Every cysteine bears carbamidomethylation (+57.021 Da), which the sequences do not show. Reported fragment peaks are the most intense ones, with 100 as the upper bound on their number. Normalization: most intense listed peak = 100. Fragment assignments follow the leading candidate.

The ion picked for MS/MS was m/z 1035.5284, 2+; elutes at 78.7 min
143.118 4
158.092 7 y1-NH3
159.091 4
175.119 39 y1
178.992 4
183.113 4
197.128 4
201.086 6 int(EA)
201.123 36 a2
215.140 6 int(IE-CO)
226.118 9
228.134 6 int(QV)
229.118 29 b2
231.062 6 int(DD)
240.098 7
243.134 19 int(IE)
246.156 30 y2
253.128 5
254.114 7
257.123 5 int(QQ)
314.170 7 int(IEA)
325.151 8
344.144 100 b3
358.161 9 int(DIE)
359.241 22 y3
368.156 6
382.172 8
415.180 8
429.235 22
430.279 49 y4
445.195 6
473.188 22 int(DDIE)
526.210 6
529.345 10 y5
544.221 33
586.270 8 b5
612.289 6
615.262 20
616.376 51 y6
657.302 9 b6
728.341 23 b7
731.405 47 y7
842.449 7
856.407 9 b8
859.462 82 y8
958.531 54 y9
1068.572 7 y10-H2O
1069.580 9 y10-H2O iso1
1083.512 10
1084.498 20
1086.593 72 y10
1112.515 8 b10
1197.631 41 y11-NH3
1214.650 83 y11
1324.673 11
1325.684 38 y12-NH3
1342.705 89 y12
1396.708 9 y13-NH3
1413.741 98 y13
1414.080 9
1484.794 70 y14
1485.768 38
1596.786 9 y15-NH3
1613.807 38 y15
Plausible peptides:
1. IDDIEAAQQQVQDSVALAR (confidence 0.99)
Mods: none | Chemical formula: C86H144N26O33 | Precursor mass error: +1.6 ppm | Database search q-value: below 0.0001 | Protein's organism: Phaeocystis antarctica | Neutral mass: 2069.042 Da | Order not shown by the fragments: I1-D2

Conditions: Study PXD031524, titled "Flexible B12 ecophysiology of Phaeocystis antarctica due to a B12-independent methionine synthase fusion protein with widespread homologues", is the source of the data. Sample organism: Phaeocystis antarctica. Cleaved with trypsin. Mass spectrometer used: Q Exactive.